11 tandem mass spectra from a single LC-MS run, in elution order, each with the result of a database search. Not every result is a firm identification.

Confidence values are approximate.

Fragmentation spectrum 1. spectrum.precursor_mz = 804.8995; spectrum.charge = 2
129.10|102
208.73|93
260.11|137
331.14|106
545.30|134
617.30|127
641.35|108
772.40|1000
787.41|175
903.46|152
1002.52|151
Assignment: MQAM(ox)KVDKDGALER selected as M+1
Confidence: probable, 90%
Lower-ranked matches: none
Chemical formula: C65H114N20O23S2
Residues the ladder does not order: M1-Q2, M4-K5, D7-D9, G10-R14
Identified fragments:
ion	m/z
b2	260.11
b3	331.14
y5	545.30
precursor-64^2	772.40
y8	903.46
y9	1002.52

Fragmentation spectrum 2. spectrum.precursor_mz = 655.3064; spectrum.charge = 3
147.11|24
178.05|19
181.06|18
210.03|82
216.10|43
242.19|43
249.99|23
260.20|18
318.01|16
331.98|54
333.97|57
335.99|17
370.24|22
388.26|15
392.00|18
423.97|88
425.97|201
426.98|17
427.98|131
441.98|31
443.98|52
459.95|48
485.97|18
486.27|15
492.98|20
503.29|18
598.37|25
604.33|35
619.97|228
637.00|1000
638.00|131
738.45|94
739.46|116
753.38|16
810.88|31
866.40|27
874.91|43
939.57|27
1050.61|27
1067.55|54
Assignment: SQQDEERMDQLTN(deam)QLK
Confidence: probable, 90%
Lower-ranked matches: none
Chemical formula: C78H130N24O33S
Precursor error: +1.1 ppm
Source protein: Tropomyosin-2 (Tm2, P09491)
Residues: 134-149
Residues the ladder does not order: S1-Q2, D4-L11
Identified fragments:
ion	m/z
y1	147.11
b2	216.10
y2-18	242.19
y2	260.20
y3-18	370.24
y3	388.26
y4	503.29
y5	604.33
y13^2	810.88
y14-17^2	866.40
y14^2	874.91

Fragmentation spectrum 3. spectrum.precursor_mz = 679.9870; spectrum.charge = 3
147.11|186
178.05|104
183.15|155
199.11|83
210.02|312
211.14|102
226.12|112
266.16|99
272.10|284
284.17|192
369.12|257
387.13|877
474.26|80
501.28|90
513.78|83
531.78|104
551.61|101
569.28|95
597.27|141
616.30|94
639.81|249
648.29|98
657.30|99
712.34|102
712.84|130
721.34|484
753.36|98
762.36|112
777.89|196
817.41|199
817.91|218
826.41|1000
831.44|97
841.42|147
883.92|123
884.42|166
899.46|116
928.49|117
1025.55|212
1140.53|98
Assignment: C(pyrocam)KDPLYTDDEHRQIHK
Confidence: likely, 75%
Lower-ranked matches: something else (unlikely, 25%)
Identified fragments:
ion	m/z
y1	147.11
internal PL-28	183.15
internal PL	211.14
y2-18	266.16
b2	272.10
y2	284.17
b3-18	369.12
b3	387.13
y7^2	474.26
y8^2	531.78
a5	569.28
b5	597.27
y10^2	639.81
y11-18^2	712.34
y11-17^2	712.84
y11^2	721.34
y12^2	777.89
y13-18^2	817.41
y13-17^2	817.91
y13^2	826.41
y14^2	883.92
y14^2+i	884.42

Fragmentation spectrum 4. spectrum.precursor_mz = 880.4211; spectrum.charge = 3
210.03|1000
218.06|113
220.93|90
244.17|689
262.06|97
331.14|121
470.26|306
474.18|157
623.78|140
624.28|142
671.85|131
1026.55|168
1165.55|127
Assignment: DTQEVKESSVELQDSAGHEVPEPK selected as M+1
Confidence: possible, 60%
Lower-ranked matches: something else (possible, 40%)
Identified fragments:
ion	m/z
y2	244.17
y4	470.26
b4	474.18
y11	1165.55

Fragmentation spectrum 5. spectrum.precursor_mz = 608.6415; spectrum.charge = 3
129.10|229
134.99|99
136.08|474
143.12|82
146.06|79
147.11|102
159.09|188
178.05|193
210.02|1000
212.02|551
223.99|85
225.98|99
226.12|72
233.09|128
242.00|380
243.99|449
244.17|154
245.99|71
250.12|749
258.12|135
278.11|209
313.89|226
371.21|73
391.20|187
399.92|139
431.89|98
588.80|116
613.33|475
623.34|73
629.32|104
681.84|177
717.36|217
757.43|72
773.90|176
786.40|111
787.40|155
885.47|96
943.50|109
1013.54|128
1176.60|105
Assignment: GISHTPSQ(deam)AGVYYEALK selected as M+2
Confidence: likely, 70%
Lower-ranked matches: GISHTPSQAGVYYEALK selected as M+3 (unlikely, 5%); something else (unlikely, 25%)
Identified fragments (best match):
ion	m/z
y1-18	129.10
Imm-Y	136.08
a2	143.12
y1	147.11
y5	623.34
y6	786.40
y6+i	787.40
y7	885.47
y9	1013.54

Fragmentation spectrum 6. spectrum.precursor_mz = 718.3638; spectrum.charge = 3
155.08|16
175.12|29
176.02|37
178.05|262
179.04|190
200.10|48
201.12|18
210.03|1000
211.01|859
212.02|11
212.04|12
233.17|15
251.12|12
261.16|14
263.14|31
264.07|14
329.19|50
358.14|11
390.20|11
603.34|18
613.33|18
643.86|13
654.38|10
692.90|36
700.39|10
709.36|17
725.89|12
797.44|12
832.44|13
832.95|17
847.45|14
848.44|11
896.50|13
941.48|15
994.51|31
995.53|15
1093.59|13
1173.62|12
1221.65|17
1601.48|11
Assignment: AGAASMNVTQQVEYVKQEAK selected as M+1
Confidence: probable, 90%
Lower-ranked matches: none
Chemical formula: C91H150N26O32S
Source protein: ATP-dependent RNA helicase abstrakt (abs, Q9V3C0)
Residues: 397-416
Residues the ladder does not order: A1-A3, S5-M6, N7-V8, T9-Q10, E13-V15, K16-K20
Identified fragments:
ion	m/z
b3	200.10
y2-17	201.12
y5	603.34
y12^2	725.89
y14^2	832.44
y14^2+i	832.95
y7-17	848.44
y16^2	941.48
y8	994.51
y9	1093.59
y10	1221.65

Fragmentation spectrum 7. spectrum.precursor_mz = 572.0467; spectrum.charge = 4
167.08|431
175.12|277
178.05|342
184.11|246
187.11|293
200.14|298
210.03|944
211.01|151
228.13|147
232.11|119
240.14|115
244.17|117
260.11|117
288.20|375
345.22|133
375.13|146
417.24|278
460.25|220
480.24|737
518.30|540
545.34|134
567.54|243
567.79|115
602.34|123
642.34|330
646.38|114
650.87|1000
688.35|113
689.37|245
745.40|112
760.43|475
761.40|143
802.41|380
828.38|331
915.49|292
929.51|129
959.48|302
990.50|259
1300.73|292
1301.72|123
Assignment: QMVC(cam)DVLHPGLSSVNKTEIR selected as M+2
Confidence: confident, 99%
Lower-ranked matches: none
Chemical formula: C96H163N29O31S2
Source protein: 40S ribosomal protein S24 (RpS24, Q9W229)
Residues: 23-42
Residues the ladder does not order: Q1-M2, C4-H8, G10-V14
Identified fragments:
ion	m/z
y1	175.12
a2	232.11
b2	260.11
y2	288.20
internal VC(cam)D	375.13
y3	417.24
y4	518.30
y11^2	602.34
y17^3	642.34
y5	646.38
y12^2	650.87
y6	760.43
b7-18	828.38
y8-17	929.51
y12	1300.73

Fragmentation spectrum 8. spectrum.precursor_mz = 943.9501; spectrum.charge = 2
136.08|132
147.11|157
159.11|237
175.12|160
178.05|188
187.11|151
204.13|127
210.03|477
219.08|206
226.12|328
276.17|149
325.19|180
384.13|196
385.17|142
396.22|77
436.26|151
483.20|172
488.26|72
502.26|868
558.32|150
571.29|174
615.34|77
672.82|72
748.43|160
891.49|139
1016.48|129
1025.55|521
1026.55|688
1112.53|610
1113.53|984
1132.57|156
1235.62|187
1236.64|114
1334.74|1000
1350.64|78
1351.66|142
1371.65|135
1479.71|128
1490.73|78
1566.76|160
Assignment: IFTC(cam)ETNEYLIPETR selected as M+1
Confidence: probable, 85%
Lower-ranked matches: something else (unlikely, 15%)
Chemical formula: C83H128N20O28S
Source protein: Lethal (3) 72Dn, isoform B (l(3)72Dn, M9PFG1)
Residues: 571-585
Residues the ladder does not order: I1-E5, T6-E8, Y9-L10, P12-E13
Identified fragments:
ion	m/z
Imm-Y	136.08
y1	175.12
y2	276.17
y4	502.26
y5	615.34
y7	891.49
y10	1235.62

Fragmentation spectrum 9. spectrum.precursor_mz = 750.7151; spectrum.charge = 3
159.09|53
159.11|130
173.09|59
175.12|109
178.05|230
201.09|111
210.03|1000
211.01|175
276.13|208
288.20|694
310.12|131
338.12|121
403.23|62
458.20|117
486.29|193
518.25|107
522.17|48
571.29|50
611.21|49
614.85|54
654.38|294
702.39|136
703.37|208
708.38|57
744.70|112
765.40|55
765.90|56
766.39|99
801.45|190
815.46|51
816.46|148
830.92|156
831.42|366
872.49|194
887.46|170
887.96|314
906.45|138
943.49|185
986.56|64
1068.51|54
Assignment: EAFQLMDADKDGIIGKN(deam)DLR
Confidence: possible, 60%
Lower-ranked matches: EAFQLMDADKDGIIGKNDLR selected as M+1 (unlikely, 30%)
Source protein: Myosin regulatory light chain 2 (Mlc2, P18432)
Residues: 82-101
Identified fragments (best match):
ion	m/z
a2	173.09
y1	175.12
b2	201.09
y2	288.20
y3	403.23
b4-18	458.20
y4	518.25
b5-18	571.29
y6	703.37
y13^2	708.38
precursor-18^3	744.70
y14^2	765.90
y7	816.46
y15^2	831.42
y16^2	887.96
y9	986.56

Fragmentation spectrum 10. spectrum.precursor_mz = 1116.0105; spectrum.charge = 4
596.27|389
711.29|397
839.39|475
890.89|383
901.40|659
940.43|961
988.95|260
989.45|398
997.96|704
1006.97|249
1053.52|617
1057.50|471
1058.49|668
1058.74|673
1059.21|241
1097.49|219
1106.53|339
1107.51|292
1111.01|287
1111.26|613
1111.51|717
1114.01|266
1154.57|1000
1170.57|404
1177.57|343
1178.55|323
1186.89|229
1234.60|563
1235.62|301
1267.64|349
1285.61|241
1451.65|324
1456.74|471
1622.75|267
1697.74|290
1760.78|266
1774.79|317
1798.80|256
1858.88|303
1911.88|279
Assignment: unknown

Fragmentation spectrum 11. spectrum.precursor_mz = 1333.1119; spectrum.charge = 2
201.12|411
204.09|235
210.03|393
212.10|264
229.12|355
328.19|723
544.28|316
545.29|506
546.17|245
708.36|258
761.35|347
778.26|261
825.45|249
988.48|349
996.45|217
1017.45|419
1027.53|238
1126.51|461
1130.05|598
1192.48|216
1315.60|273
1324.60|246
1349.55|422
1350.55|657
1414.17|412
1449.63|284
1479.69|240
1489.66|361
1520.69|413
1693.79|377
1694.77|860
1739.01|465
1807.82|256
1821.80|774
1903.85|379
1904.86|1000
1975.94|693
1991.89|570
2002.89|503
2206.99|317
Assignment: SIYDPNPAISQN(deam)AYISSFEEYQK
Confidence: likely, 65%
Lower-ranked matches: something else (unlikely, 35%)
Identified fragments:
ion	m/z
b2	201.12
y17^2	988.48
y8	1017.45
precursor-17^2	1324.60
y12	1479.69
y14	1694.77
y15	1807.82
y17	1975.94

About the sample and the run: Organism(s): Drosophila melanogaster. Protein digestion was performed with trypsin. Acquired on Q Exactive.